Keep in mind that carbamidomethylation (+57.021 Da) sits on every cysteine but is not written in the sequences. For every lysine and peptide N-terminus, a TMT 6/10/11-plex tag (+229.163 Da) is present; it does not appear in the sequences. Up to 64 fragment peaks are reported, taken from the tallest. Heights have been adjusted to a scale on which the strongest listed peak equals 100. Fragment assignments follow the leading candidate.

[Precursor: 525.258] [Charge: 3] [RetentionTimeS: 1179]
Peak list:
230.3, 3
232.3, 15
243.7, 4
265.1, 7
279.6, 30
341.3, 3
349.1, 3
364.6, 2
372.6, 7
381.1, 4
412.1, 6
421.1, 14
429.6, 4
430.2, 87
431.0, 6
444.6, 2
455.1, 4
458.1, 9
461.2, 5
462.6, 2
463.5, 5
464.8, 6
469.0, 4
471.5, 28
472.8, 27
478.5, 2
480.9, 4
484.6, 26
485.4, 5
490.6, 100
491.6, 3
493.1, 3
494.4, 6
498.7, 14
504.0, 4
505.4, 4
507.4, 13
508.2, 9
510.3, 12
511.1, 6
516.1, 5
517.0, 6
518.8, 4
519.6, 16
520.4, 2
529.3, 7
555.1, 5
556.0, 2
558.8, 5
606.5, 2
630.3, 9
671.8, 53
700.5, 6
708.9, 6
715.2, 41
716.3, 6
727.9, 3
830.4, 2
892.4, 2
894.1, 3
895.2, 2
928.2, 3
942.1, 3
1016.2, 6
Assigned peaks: y2 at 232.3, y4 at 458.1, y5 at 555.1, y6 at 715.2, y7 at 830.4, y9 at 1016.2, b3(2+) at 279.6, b6(2+) at 430.2, b7(2+) at 510.3, b8(2+) at 558.8, b10(2+) at 671.8, b6-H2O(2+) at 421.1, precursor-H2O(3+) at 519.6, y5+i at 556.0, y6+i at 716.3
Putative IDs:
#1 RGDSVDCPPEGR	99%
Elemental formula: C60[13C]4H105N20[15N]O23S | Monoisotopic mass: 1572.7517 Da | Bonds covered: 6 of 11 | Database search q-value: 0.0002 | Protein: Voltage-dependent calcium channel beta subunit-associated regulatory protein (Cbarp, Q66L44) | Taxon: Mus musculus

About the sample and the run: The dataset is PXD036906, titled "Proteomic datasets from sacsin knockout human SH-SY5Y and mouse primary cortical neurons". The biological material was derived from Mus musculus. enzyme=trypsin. Ion dissociation was performed by CID. Low-resolution MS/MS; allow 0.5 m/z on fragment masses.